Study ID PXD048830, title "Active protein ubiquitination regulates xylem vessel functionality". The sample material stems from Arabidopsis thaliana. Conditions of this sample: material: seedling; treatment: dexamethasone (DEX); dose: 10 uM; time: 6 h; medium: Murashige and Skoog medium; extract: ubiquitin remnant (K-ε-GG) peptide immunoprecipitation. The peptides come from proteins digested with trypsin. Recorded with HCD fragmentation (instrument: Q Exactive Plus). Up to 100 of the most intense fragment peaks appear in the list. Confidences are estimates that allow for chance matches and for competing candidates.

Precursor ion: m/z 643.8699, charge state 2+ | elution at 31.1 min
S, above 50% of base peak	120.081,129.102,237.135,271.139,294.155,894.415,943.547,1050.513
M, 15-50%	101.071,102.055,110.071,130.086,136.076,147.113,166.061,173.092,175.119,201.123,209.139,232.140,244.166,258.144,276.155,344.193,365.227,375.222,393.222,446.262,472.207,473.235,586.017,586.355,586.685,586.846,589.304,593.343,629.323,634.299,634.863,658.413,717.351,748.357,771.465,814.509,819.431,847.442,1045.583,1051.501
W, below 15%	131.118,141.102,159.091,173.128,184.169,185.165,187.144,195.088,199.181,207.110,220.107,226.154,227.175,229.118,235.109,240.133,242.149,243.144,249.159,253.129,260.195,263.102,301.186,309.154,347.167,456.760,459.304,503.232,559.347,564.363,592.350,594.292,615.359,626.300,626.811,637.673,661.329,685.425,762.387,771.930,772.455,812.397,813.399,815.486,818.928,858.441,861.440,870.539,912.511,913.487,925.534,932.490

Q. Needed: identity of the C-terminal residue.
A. Lysine, i.e. K.

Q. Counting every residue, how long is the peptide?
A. 11 residues long.

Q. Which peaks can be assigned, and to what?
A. 147.113 = y1+, 276.155 = y2+, 375.222 = y3+, 446.262 = y4+, 559.347 = y5+, 658.413 = y6+, 814.509 = y8+, 943.547 = y9+, 593.343 = y10++, 344.193 = b2+, 473.235 = b3+, 629.323 = b5+, 912.511 = b8+, 456.760 = b8++, 129.102 = y1-H2O+, 130.086 = y1-NH3+, 258.144 = y2-H2O+, 925.534 = y9-H2O+, 634.863 = p-H2O++, 102.055 = imm. E

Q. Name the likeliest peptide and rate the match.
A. TK[+114.0429]EGVVLAVEK
Certainty: 0.99